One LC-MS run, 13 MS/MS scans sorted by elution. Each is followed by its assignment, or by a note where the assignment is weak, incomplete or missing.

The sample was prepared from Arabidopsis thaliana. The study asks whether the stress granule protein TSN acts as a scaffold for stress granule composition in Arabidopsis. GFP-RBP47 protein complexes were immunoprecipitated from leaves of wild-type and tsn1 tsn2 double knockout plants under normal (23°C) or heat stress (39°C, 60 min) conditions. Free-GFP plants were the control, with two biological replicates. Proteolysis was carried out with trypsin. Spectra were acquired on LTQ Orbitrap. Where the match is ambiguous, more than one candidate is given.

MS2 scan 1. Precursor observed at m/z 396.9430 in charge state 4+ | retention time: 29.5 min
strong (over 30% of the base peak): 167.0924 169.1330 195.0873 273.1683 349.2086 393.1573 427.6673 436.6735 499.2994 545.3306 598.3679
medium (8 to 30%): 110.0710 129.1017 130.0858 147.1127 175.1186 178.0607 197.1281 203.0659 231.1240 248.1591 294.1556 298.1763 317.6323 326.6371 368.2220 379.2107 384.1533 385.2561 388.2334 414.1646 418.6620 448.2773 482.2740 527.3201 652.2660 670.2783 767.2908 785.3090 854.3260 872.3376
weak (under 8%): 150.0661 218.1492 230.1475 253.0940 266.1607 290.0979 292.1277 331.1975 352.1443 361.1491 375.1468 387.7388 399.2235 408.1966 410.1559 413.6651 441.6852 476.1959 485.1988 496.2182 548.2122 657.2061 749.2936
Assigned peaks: y1 +K 147.1127, y2 +T 248.1591, y3 +T 349.2086, y4 +V 448.2773, y5 +P 545.3306, y5^2+ 273.1683, b2 +KH 266.1607, b4 +DD 496.2182, b5^2+ +S 292.1277, b5^3+ 195.0873, b6 +S 670.2783, b7 +D 785.3090, b7^2+ 393.1573, b8 +S 872.3376, b8^2+ 436.6735, b9^2+ +P 485.1988, y1-H2O 129.1017, y1-NH3 130.0858, y2-H2O 230.1475, y3-H2O 331.1975, y5-H2O 527.3201, b6-H2O 652.2660, b6-H2O^2+ 326.6371, b7-H2O 767.2908, b7-H2O^2+ 384.1533, b8-H2O 854.3260, b8-H2O^2+ 427.6673, b9-H2O^2+ 476.1959, int(PV-CO) 169.1330, int(PV) 197.1281, int(DS) 203.0659, int(HD) 253.0940, int(DSS) 290.0979, int(PVT) 298.1763, int(PVTT) 399.2235, immonium H 110.0710
Proposed peptide: KHDDSSDSPAPVTTK (confidence 0.99)
PTMs: none | Calculated mass: 1583.7427 Da | Bonds covered: 12 of 14
Apparently also in the isolation window: GHVNPIR (2+, m/z 396.73): y1 175.1186, b3 294.1556, y3 385.2561, b4 408.1966, y4 499.2994, y5 598.3679

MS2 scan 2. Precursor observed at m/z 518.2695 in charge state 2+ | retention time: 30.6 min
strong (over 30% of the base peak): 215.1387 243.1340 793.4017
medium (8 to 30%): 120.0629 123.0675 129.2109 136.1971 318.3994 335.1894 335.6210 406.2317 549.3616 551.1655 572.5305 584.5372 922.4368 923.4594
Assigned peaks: y3 +STK 335.1894, y4 +A 406.2317, y8 793.4017, y9 +E 922.4368, b2 +LE 243.1340, a2 215.1387
Proposed peptide: LESSNVASTK (confidence 0.90)
PTMs: none | Calculated mass: 1034.5244 Da | Bonds covered: 4 of 9

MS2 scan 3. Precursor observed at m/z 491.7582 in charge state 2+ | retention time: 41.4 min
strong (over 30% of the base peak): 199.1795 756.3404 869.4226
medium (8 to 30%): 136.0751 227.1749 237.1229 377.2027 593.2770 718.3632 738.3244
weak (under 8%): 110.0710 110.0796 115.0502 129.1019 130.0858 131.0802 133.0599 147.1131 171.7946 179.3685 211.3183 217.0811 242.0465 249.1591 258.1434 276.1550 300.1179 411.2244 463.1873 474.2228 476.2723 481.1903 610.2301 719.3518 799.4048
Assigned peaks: y1 +K 147.1131, y2 +E 276.1550, y3 +T 377.2027, y5 +TD 593.2770, y6 +Y 756.3404, y7 +L 869.4226, b2 +IL 227.1749, y1-H2O 129.1019, y1-NH3 130.0858, y2-H2O 258.1434, y4-H2O 474.2228, y6-H2O 738.3244, a2 199.1795, int(TD) 217.0811, int(YTDT) 481.1903, immonium Y 136.0751
Proposed peptide: ILYTDTEK (confidence 0.80); else IIYTDTEK (confidence 0.15)
The I/L forms fit the peaks equally well.

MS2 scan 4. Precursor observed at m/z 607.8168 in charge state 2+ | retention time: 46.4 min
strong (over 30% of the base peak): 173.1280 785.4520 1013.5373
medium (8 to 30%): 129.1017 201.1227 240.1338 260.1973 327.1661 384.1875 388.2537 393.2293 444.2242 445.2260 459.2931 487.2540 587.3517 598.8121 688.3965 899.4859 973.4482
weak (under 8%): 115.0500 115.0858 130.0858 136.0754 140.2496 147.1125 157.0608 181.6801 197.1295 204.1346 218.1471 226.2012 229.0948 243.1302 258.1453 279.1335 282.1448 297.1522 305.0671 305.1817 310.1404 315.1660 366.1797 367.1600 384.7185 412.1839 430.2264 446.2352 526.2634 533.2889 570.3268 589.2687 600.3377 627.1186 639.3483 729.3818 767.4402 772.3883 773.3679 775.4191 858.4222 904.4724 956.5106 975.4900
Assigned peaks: y1 +K 147.1125, y2 +G 204.1346, y3 +T 305.1817, y5 +EV 533.2889, y7 +EI 775.4191, y8 +E 904.4724, y9 +A 975.4900, b2 +(-17.03)-QK 240.1338, y1-H2O 129.1017, y1-NH3 130.0858, y5-H2O^2+ 258.1453, y8-NH3^2+ 444.2242, prec-H2O^2+ 598.8121
Proposed peptide: (-17.03)-QKAEEIEVTGK (confidence 0.90)
PTMs: cyclisation to pyroglutamate on the N-terminus | Calculated mass: 1213.6190 Da | Bonds covered: 7 of 10
Apparently also in the isolation window: SLGGNPTQAQLK (2+, m/z 607.33): b2 201.1227, y2 260.1973, b4 315.1660, y3 388.2537, y4 459.2931, b6 526.2634, y5 587.3517, y6 688.3965, y7 785.4520, y9 956.5106, y10 1013.5373

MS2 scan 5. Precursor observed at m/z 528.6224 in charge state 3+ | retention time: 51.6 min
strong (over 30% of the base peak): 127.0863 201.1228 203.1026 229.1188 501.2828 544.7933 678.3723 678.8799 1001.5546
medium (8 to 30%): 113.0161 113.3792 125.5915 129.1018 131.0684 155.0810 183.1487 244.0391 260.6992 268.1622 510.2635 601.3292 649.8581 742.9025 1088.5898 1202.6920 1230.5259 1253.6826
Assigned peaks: y9 1001.5546, y9^2+ 501.2828, y10 +S 1088.5898, y10^2+ 544.7933, y11^2+ +I 601.3292, y12^2+ +P 649.8581, y13^2+ +G 678.3723, y14^2+ +E 742.9025, b2 +VE 229.1188, y1-H2O 129.1018, a2 201.1228, int(GP-CO) 127.0863, int(GP) 155.0810, y13^2+ iso1 678.8799
Proposed peptide: VEGPISPAGNRPVYK (confidence 0.90)
PTMs: none | Calculated mass: 1582.8467 Da | Bonds covered: 6 of 14

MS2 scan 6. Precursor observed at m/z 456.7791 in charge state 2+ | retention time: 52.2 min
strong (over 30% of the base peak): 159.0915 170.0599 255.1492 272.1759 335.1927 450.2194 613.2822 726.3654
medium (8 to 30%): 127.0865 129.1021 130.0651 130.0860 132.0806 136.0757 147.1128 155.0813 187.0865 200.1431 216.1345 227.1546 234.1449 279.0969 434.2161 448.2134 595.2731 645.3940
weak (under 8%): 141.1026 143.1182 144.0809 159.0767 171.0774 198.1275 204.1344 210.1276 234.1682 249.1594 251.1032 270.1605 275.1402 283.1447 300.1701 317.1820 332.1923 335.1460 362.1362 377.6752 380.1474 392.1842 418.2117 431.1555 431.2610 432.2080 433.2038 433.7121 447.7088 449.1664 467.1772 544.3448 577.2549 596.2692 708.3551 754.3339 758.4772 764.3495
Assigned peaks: y1 +K 147.1128, y2 +G 204.1344, y3 +Q 332.1923, y4 +V 431.2610, y4^2+ 216.1345, y5 +I 544.3448, y6 +T 645.3940, y7 +I 758.4772, b2 +GP 155.0813, y1-H2O 129.1021, y1-NH3 130.0860, a2 127.0865
Proposed peptide: GPITIVQGK (confidence 0.90)
PTMs: none | Calculated mass: 911.5440 Da | Bonds covered: 7 of 8
Apparently also in the isolation window: WIYDTSK (2+, m/z 456.73): y2 234.1449, b2 300.1701, y3 335.1927, y4 450.2194, y5 613.2822, y6 726.3654

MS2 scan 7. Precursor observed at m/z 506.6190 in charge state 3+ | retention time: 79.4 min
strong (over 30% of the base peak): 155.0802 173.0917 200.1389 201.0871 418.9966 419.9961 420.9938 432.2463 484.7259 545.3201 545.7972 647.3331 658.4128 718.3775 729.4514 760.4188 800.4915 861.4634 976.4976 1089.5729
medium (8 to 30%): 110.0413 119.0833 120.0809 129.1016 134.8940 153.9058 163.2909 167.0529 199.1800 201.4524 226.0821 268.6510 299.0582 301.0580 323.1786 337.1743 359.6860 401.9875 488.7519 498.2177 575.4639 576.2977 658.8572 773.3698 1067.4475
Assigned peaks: y4 432.2463, y6 +LI 658.4128, y7 +A 729.4514, y8 +A 800.4915, b6 647.3331, b7^2+ +A 359.6860, y1-H2O 129.1016
Proposed peptide: VPHANQAAALIDAVK (confidence 0.90)
PTMs: none | Calculated mass: 1516.8362 Da | Bonds covered: 5 of 14

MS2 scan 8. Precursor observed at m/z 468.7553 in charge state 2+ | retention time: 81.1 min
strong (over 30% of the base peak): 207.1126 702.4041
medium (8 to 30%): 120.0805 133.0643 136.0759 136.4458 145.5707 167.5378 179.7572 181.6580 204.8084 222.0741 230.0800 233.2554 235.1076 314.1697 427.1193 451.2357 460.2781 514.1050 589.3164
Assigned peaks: y4 460.2781, y5 +E 589.3164, y6 +L 702.4041, b2 +SF 235.1076, a2 207.1126, int(LEA) 314.1697, immonium F 120.0805
Proposed peptide: SFLEALEK (confidence 0.90)
PTMs: none | Calculated mass: 935.4964 Da | Bonds covered: 3 of 7

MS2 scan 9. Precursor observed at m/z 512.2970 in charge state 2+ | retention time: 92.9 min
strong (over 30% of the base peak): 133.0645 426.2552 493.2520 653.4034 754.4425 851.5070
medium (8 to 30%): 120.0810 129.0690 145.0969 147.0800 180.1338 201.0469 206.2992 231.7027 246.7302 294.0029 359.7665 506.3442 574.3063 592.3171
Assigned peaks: y5 653.4034, y6 +T 754.4425, y7 +P 851.5070, y7^2+ 426.2552, a2 145.0969, int(PTFFV) 592.3171, immonium F 120.0810
Proposed peptide: ATPTFFVIK (confidence 0.90)
PTMs: none | Calculated mass: 1022.5801 Da | Bonds covered: 3 of 8

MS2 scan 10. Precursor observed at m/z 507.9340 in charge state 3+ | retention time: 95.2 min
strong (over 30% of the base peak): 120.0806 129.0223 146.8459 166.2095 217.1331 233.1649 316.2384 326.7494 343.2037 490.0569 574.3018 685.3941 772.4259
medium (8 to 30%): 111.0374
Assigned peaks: y6 685.3941, y6^2+ 343.2037, y7 +S 772.4259, y10^2+ +PFM 574.3018, a2 233.1649, immonium F 120.0806
Proposed peptide: LFNPFMSPGDLKR (confidence 0.90)
PTMs: none | Calculated mass: 1520.7810 Da | Bonds covered: 3 of 12

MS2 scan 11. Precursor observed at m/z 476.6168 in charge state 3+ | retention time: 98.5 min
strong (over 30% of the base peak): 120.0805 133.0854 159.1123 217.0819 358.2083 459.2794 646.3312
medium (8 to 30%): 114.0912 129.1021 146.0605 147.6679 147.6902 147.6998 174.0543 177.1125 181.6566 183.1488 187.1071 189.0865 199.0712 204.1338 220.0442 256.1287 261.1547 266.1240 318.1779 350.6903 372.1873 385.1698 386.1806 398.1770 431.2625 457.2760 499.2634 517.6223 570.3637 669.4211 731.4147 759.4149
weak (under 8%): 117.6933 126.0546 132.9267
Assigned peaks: y2 +NK 261.1547, y3 +P 358.2083, y4 +V 457.2760, y5 +L 570.3637, y6 +V 669.4211, b3 +DRN 386.1806, b4 +L 499.2634, b5 +F 646.3312, b6 +I 759.4149, y1-H2O 129.1021, a6 731.4147, immonium F 120.0805
Proposed peptide: DRNLFIVLVPNK (confidence 0.99)
PTMs: none | Calculated mass: 1426.8296 Da | Bonds covered: 8 of 11

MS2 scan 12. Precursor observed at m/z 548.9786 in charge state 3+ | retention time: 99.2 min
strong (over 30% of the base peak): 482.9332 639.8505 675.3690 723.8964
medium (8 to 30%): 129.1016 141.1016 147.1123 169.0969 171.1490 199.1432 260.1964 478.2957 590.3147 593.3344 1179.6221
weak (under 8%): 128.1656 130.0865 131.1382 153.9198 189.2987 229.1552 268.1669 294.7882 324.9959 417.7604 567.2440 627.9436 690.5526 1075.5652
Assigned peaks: y1 +K 147.1123, y2 +L 260.1964, y4 +AF 478.2957, y5 +D 593.3344, y7^2+ +LK 417.7604, y10 +SEE 1179.6221, y10^2+ 590.3147, y11^2+ +V 639.8505, y12^2+ +A 675.3690, y13^2+ +P 723.8964, y13^3+ 482.9332, b2 +VV 199.1432, y1-H2O 129.1016, y1-NH3 130.0865, y9-NH3 1075.5652, a2 171.1490, int(PA-CO) 141.1016, int(PA) 169.0969, int(VPA) 268.1669
Proposed peptide: VVPAVSEELKDAFLK (confidence 0.99)
PTMs: none | Calculated mass: 1643.9134 Da | Bonds covered: 9 of 14

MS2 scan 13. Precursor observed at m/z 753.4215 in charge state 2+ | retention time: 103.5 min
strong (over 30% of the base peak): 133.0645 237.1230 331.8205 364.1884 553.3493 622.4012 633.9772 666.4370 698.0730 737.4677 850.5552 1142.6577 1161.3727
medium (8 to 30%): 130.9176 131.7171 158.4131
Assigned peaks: y5 553.3493, y6 +I 666.4370, y7 +A 737.4677, y8 +L 850.5552, y10 +YE 1142.6577, b3 +TYV 364.1884, a2 237.1230
Proposed peptide: TYVYELAIPIAPR (confidence 0.90)
PTMs: none | Calculated mass: 1504.8290 Da | Bonds covered: 5 of 12